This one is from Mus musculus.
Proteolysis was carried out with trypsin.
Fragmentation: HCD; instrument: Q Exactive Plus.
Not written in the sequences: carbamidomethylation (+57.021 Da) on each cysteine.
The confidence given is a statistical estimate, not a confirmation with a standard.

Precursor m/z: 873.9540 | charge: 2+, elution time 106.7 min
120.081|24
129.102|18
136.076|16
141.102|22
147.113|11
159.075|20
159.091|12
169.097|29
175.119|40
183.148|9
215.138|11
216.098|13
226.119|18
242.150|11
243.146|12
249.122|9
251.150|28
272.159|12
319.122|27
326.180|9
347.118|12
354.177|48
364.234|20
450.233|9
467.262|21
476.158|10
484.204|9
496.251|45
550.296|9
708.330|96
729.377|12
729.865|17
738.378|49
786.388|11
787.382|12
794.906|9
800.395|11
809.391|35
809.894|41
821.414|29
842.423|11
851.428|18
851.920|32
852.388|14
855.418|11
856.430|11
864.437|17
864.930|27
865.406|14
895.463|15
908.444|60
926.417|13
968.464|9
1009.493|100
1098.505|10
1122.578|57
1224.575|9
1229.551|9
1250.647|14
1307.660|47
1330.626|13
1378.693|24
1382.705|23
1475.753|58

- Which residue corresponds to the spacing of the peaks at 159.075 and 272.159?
  A difference of 113.084 is observed; it matches leucine or isoleucine (L/I), residue mass 113.084.

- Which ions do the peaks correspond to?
  immonium Y (136.076), internal PA-CO (141.102), b2 (159.075), internal PA (169.097), y1 (175.119), internal LT (215.138), internal PAG (226.119), internal QL (242.150), b3 (272.159), internal PAGQ (354.177), internal PAGQL (467.262), y4 (496.251), y6 (708.330), y14-H2O++ (729.377), y14-NH3++ (729.865), y14++ (738.378), y7 (821.414), y8 (908.444), y9 (1009.493), y10 (1122.578), y11 (1250.647), y12 (1307.660), y13 (1378.693), y14 (1475.753)

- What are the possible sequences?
  SALPAGQLTSLPDYASR (0.99)

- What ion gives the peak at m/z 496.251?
  That's y4 at m/z 496.251, in other words the last 4 residues (YASR), charge 1+.

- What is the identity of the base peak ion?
  The identity of the m/z 1009.493 peak is y9: the last 9 residues (TSLPDYASR), charge 1+.